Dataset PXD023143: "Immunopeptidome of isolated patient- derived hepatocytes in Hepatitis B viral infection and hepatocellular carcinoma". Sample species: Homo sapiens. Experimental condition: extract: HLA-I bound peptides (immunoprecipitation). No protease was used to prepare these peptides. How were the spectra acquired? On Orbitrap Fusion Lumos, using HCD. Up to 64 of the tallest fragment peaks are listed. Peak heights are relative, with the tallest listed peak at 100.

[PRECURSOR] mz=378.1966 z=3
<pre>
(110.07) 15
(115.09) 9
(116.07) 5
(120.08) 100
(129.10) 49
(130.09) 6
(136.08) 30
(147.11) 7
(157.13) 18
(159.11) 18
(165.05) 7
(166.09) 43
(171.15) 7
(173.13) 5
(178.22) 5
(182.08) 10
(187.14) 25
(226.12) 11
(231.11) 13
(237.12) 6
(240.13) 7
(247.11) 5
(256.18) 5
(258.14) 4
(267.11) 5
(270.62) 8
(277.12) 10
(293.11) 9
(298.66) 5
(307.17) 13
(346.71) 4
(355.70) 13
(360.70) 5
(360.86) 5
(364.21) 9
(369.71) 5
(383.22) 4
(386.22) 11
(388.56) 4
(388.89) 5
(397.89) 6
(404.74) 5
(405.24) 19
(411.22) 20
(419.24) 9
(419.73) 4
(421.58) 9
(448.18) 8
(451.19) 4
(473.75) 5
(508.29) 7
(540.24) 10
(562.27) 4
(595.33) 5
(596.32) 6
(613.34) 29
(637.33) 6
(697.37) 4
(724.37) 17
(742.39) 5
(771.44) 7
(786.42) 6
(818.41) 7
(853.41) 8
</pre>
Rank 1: RVKNDPQEF [99%]
Modified residues: none
Molecular formula: C49H77N15O16
Calculated monoisotopic mass: 1131.5673 Da
Precursor error: +0.6 ppm
Explained intensity: 34%
Bond coverage: 5 of 8
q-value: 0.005
Source protein: Zinc finger protein 438 (ZNF438, Q7Z4V0)
Position in protein: 414-422
Species: Homo sapiens
Observed mass: 1131.568 Da
Residues the ladder does not order: R1-V2, K3-D5
Peak assignments:
<pre>
(110.07) 15 ?
(115.09) 9 ?
(116.07) 5 ?
(120.08) 100 b2-NH3²⁺
(129.10) 49 ?
(130.09) 6 ?
(136.08) 30 ?
(147.11) 7 ?
(157.13) 18 ?
(159.11) 18 ?
(165.05) 7 ?
(166.09) 43 y1
(171.15) 7 ?
(173.13) 5 ?
(178.22) 5 ?
(182.08) 10 ?
(187.14) 25 ?
(226.12) 11 ?
(231.11) 13 ?
(237.12) 6 ?
(240.13) 7 ?
(247.11) 5 ?
(256.18) 5 b2
(258.14) 4 ?
(267.11) 5 ?
(270.62) 8 ?
(277.12) 10 y2-H2O
(293.11) 9 ?
(298.66) 5 b5-NH3²⁺
(307.17) 13 b5²⁺
(346.71) 4 ?
(355.70) 13 b6²⁺
(360.70) 5 ?
(360.86) 5 ?
(364.21) 9 ?
(369.71) 5 ?
(383.22) 4 ?
(386.22) 11 ?
(388.56) 4 ?
(388.89) 5 ?
(397.89) 6 ?
(404.74) 5 ?
(405.24) 19 ?
(411.22) 20 b7-NH3²⁺
(419.24) 9 ?
(419.73) 4 b7²⁺
(421.58) 9 ?
(448.18) 8 ?
(451.19) 4 ?
(473.75) 5 ?
(508.29) 7 ?
(540.24) 10 ?
(562.27) 4 ?
(595.33) 5 b5-H2O
(596.32) 6 b5-NH3
(613.34) 29 b5
(637.33) 6 ?
(697.37) 4 ?
(724.37) 17 ?
(742.39) 5 ?
(771.44) 7 ?
(786.42) 6 ?
(818.41) 7 ?
(853.41) 8 ?
</pre>